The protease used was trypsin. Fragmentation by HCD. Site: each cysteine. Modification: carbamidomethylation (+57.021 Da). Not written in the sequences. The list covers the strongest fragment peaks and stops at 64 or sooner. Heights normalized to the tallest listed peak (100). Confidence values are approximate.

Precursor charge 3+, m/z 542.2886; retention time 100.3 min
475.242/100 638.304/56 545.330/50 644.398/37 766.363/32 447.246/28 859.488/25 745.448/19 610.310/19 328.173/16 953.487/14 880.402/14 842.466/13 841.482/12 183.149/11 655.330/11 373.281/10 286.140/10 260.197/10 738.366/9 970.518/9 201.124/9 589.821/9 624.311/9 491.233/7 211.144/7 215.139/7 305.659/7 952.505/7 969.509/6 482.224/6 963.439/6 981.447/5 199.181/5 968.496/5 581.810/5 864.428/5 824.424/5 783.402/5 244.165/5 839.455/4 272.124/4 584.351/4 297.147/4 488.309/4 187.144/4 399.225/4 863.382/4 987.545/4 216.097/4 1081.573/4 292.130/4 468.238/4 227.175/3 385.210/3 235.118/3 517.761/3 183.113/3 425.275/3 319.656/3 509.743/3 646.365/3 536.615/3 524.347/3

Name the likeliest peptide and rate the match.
{"RGNFYQNTVGDLLK": "99%"}

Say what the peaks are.
475.242 [b4]; 638.304 [b5]; 545.330 [y5]; 644.398 [y6]; 766.363 [b6]; 447.246 [a4]; 859.488 [y8]; 745.448 [y7]; 610.310 [a5]; 328.173 [b3]; 880.402 [b7]; 842.466 [y8-NH3]; 841.482 [y8-H2O]; 373.281 [y3]; 286.140 [internal GDL]; 260.197 [y2]; 738.366 [a6]; 970.518 [y9-NH3]; 201.124 [internal TV]; 491.233 [b8^2+]; 482.224 [b8-H2O^2+]; 963.439 [b8-H2O]; 981.447 [b8]; 199.181 [internal LL-CO]; 272.124 [internal VGD]; 488.309 [y4]; 187.144 [y3^2+]; 399.225 [internal GDLL]; 863.382 [b7-NH3]; 987.545 [y9]; 216.097 [internal NT]; 292.130 [internal YQ]; 227.175 [internal LL]; 385.210 [internal VGDL]; 183.113 [internal TV-H2O]; 319.656 [b5^2+]; 536.615 [p-NH3^3+]